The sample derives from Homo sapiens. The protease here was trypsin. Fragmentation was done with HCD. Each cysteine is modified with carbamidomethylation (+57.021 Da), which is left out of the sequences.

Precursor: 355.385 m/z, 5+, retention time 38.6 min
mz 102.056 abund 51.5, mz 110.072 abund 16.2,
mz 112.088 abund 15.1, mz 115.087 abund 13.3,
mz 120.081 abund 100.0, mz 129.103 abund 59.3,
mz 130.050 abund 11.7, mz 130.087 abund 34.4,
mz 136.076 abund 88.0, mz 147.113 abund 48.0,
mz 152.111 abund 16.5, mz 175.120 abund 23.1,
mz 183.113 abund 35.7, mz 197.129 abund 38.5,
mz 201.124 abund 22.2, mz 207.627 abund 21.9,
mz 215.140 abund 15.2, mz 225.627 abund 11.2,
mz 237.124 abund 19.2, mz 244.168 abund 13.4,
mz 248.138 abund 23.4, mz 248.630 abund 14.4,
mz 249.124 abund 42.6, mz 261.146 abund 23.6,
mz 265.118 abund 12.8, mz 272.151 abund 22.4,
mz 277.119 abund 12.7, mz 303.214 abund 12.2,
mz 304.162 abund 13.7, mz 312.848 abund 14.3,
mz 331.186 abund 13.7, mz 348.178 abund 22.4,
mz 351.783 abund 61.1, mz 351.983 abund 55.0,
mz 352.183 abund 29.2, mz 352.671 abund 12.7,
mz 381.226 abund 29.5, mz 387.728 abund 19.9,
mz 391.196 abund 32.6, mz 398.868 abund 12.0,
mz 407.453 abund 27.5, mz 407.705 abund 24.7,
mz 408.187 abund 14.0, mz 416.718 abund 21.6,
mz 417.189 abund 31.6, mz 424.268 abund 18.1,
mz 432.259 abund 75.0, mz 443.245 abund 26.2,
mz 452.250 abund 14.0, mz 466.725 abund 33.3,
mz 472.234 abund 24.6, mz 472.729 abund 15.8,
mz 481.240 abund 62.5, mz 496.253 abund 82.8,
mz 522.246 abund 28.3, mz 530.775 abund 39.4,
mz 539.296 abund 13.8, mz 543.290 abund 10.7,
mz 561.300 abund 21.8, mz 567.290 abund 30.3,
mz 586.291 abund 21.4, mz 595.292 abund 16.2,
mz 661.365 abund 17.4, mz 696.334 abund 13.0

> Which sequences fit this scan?
* QLRDAEVERDEERK: 99%

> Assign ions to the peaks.
* 102.06 = imm(E)
* 112.09 = imm(R-NH3)
* 129.10 = y1-H2O
* 130.09 = y1-NH3
* 147.11 = y1
* 152.11 = y2++
* 207.63 = y3-H2O++
* 248.14 = b4-H2O++
* 248.63 = b4-NH3++
* 272.15 = y4-H2O++
* 303.21 = y2
* 348.18 = b6-H2O++
* 351.78 = precursor-H2O^5
* 351.98 = precursor-NH3^5
* 352.18 = precursor-NH3^5 isotope
* 381.23 = b3-NH3
* 416.72 = y6++
* 432.26 = y3
* 472.23 = y7-H2O++
* 472.73 = y7-NH3++
* 481.24 = y7++
* 496.25 = b4-NH3
* 530.78 = y8++
* 543.29 = y4-H2O
* 561.30 = y4
* 567.29 = b5-NH3
* 586.29 = y9-H2O++
* 595.29 = y9++
* 696.33 = b6-NH3

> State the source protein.
Myosin-14 (MYH14, Q7Z406), residues 1614 to 1627.

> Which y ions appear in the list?
y1, y2, y3, y4, y6, y7, y8 and y9.

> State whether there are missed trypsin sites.
Missed after R3, R9 and R13; count 3.